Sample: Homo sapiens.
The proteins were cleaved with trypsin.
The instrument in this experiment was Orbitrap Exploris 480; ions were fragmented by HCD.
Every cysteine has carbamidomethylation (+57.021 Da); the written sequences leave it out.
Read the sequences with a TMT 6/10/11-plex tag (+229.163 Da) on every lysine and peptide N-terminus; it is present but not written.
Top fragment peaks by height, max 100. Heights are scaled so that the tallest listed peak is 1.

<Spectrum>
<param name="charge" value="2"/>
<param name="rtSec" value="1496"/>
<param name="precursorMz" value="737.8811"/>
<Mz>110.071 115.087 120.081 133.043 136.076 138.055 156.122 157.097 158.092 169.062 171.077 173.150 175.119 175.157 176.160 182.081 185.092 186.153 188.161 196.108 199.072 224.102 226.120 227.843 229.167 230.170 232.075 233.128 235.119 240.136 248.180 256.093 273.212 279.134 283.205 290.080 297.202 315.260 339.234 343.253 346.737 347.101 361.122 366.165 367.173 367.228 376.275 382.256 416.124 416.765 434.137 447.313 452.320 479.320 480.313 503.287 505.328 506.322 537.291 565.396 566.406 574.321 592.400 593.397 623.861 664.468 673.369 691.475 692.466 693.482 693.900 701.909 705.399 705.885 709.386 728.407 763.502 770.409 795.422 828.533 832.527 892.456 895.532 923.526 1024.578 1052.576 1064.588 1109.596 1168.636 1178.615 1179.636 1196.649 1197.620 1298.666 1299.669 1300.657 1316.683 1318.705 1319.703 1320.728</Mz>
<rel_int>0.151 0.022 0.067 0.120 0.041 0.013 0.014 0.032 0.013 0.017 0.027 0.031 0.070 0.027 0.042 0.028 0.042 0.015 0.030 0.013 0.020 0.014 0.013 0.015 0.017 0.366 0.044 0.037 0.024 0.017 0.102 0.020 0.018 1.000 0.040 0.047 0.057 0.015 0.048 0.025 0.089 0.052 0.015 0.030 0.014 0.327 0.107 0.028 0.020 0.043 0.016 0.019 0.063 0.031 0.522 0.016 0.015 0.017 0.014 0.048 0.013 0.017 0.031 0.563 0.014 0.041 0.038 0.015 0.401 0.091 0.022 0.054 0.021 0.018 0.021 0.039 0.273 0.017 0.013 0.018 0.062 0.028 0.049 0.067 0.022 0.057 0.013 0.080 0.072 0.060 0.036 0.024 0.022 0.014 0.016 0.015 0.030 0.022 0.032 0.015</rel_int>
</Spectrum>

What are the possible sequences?
HIIVACEGSPY (0.99)

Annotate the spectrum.
279.134 [y(2)]; 593.397 [b(3)]; 480.313 [b(2)]; 692.466 [b(4)]; 230.170 [cleaved tag]; 367.228 [b(1)]; 763.502 [b(5)]; 110.071 [immonium H]; 133.043 [immonium C(cam)]; 1109.596 [b(8)]; 923.526 [b(6)]; 452.320 [a(2)]; 1178.615 [b(9)-H2O]; 1052.576 [b(7)]; 347.101 [internal-CEG]; 895.532 [a(6)]; 565.396 [a(3)]; 339.234 [a(1)]; 290.080 [internal-CE]; 232.075 [internal-AC]; 185.092 [internal-SP]; 136.076 [immonium Y]; 664.468 [a(4)]; 157.097 [internal-SP-CO]; 366.165 [y(3)]; 182.081 [y(1)]; 382.256 [b(5)^2]; 1024.578 [a(7)]; 434.137 [internal-CEGS]

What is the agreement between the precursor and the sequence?
Theoretical m/z = 737.8817, thus error = -0.8 ppm.

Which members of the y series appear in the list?
y1, y2 and y3.

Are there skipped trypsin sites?
None present.